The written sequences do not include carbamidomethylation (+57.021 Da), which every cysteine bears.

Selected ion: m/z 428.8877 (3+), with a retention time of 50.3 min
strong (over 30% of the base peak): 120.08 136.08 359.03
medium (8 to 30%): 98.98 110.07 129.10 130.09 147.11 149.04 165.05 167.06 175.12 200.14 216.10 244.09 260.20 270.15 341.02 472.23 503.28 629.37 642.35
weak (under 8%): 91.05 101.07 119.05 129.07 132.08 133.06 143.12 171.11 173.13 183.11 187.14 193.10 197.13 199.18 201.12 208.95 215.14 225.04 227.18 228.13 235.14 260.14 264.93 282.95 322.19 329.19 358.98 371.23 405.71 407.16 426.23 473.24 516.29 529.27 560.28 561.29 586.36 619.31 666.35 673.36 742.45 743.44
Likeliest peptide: KVEDFYDQIK [99%]
Modified residues: none
Theoretical neutral mass: 1283.6398 Da
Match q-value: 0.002
Observed mass: 1283.641 Da
Matched peaks:
immonium Q	101.07
immonium F	120.08
y1-H2O+	129.10
y1-NH3+	130.09
immonium Y	136.08
y1+	147.11
y2+	260.20
y3-NH3+	371.23
internal-YDQ	407.16
b4+	472.23
y4+	503.28
b5+	619.31
y5+	666.35

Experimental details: Enzyme used for proteolysis: trypsin. Data were collected with HCD fragmentation on Q Exactive HF-X.